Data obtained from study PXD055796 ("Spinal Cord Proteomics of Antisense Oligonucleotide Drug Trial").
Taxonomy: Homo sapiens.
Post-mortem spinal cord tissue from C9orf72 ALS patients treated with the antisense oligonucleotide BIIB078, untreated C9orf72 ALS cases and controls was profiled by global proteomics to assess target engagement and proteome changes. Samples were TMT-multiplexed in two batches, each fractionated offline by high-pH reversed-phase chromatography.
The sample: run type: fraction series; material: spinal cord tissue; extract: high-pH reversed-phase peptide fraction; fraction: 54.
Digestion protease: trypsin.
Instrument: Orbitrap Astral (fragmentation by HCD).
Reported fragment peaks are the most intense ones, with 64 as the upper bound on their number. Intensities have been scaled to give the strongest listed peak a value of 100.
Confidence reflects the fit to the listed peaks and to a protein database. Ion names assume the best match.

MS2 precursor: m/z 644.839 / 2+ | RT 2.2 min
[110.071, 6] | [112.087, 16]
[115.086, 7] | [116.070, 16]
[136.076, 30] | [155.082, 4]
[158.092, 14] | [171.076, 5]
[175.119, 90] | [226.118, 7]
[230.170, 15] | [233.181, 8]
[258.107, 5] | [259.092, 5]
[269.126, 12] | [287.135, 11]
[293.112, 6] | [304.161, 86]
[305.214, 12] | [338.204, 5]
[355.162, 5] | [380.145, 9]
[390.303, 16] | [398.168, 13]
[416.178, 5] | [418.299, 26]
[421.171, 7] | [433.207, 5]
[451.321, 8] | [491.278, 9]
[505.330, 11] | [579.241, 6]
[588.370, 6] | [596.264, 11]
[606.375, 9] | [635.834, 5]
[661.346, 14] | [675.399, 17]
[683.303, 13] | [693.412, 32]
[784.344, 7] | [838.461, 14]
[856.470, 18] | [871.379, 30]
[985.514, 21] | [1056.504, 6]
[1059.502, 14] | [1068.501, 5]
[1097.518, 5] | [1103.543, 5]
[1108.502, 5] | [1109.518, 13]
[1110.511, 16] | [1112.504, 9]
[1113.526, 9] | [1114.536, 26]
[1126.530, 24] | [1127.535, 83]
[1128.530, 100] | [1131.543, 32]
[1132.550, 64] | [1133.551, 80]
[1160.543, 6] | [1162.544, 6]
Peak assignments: y1+ +R 175.119 | y2+ +E 304.161 | y3+ +E 433.207 | y4+ +Y 596.264 | y5+ +S 683.303 | y6+ +T 784.344 | y7+ +S 871.379 | b1+ +[TMTpro]-I 418.299 | b2+ +S 505.330 | b3+ +T 606.375 | b4+ +S 693.412 | b5+ +Y 856.470 | b6+ +E 985.514 | y1-NH3+ 158.092 | y2-NH3+ 287.135 | y3-NH3+ 416.178 | y4-NH3+ 579.241 | b3-H2O+ 588.370 | b4-H2O+ 675.399 | b5-H2O+ 838.461 | a1+ 390.303 | precursor-H2O++ 635.834 | internal-EE 259.092 | internal-YE 293.112 | internal-SYE 380.145 | imm(R-NH3) 112.087 | imm(Y) 136.076 | whole tag 305.214
Top candidate: [TMTpro]-ISTSYEER - very high
Modifications: a TMTpro tag on the N-terminus | Theoretical neutral mass: 1287.6631 Da | Bond coverage: 7 of 7 | Protein: WD repeat-containing protein 7 (WDR7, Q9Y4E6) | Location: 1113-1120 | Taxon: Homo sapiens | Neutral mass: 1287.663 Da